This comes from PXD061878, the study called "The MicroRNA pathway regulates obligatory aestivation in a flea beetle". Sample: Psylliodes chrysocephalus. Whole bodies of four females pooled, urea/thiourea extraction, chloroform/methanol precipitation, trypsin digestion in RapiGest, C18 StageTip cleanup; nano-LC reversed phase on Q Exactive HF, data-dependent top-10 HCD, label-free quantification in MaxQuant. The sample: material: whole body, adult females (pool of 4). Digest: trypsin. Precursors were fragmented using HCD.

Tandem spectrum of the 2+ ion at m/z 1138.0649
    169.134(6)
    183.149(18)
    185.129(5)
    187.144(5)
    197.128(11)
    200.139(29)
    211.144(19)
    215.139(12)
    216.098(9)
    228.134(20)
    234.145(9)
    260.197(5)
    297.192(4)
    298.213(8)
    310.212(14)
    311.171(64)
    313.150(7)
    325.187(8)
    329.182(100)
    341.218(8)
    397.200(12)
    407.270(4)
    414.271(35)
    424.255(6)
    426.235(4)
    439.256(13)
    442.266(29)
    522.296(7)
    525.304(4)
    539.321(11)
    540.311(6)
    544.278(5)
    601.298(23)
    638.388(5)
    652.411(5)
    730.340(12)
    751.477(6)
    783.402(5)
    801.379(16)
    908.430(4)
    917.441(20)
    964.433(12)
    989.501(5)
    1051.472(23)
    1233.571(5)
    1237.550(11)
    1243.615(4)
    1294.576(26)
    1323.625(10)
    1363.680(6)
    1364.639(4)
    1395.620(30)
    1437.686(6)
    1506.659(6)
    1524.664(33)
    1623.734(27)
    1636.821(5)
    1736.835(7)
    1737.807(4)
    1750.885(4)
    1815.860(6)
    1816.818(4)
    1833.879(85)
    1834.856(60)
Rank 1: ITNLPIVETGWSYAEGFYSK (confidence 0.99)
PTMs: none | Intensity explained: 80% | Protein: Lipid storage droplets surface-binding protein 1 (PSYICH_LOCUS9764, A0A9P0D0J3) | Location: 66-85 | Protein's organism: Psylliodes chrysocephalus | Order not fixed by the main ion series: I1-T2, F17-Y18, S19-K20
Assignments: 234.145 is y2, 544.278 is y4, 601.298 is y5, 730.340 is y6, 801.379 is y7, 964.433 is y8, 1051.472 is y9, 1237.550 is y10, 1294.576 is y11, 1395.620 is y12, 1524.664 is y13, 1623.734 is y14, 1736.835 is y15, 1833.879 is y16, 917.441 is y16^2, 215.139 is b2, 329.182 is b3, 442.266 is b4, 539.321 is b5, 652.411 is b6, 751.477 is b7, 1506.659 is y13-18, 1815.860 is y16-18, 908.430 is y16-18^2, 197.128 is b2-18, 311.171 is b3-18, 424.255 is b4-18, 522.296 is b5-17, 187.144 is a2, 414.271 is a4, 183.149 is int(LP-28), 200.139 is int(NL-28), 211.144 is int(LP), 216.098 is int(TN), 228.134 is int(NL), 310.212 is int(PIV), 325.187 is int(NLP), 426.235 is int(TNLP), 439.256 is int(PIVE)